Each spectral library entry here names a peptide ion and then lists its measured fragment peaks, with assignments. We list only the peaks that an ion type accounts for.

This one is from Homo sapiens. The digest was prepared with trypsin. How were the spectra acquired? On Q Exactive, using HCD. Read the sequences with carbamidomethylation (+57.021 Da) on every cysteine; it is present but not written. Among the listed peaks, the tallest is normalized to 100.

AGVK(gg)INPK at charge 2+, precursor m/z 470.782
101.072; 12.3 [a2] / 129.066; 14.7 [b2] / 129.103; 78.1 [y1-H2O] / 130.087; 17.8 [y1-NH3] / 147.113; 33.8 [y1] /
157.098; 8.5 [internal GV] / 226.155; 23.0 [y2-H2O] / 228.135; 17.2 [b3] / 244.166; 100.0 [y2] / 283.177; 13.6 [b5-H2O^2] /
341.183; 13.0 [y3-NH3] / 356.229; 8.1 [internal K(gg)I] / 357.219; 16.7 [y5^2] / 358.209; 44.1 [y3] / 399.236; 12.4 [internal GVK(gg)] /
406.754; 31.6 [y6^2] / 435.265; 13.3 [y7^2] / 583.358; 9.3 [b5] / 713.432; 56.6 [y5] / 812.501; 10.7 [y6]
Match probability: 99%

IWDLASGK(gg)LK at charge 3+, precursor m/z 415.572
129.103; 100.0 [y1-H2O] / 130.087; 74.5 [y1-NH3] / 147.113; 47.3 [y1] / 159.092; 79.0 [W immonium] / 260.197; 39.7 [y2] /
272.176; 39.2 [a2] / 300.171; 35.1 [b2] / 387.200; 27.9 [a3] / 500.285; 26.9 [internal SGK(gg)L] / 502.337; 33.0 [y3] /
559.358; 40.3 [y4] / 646.391; 72.3 [y5] / 717.429; 33.8 [y6]
Match probability: 99%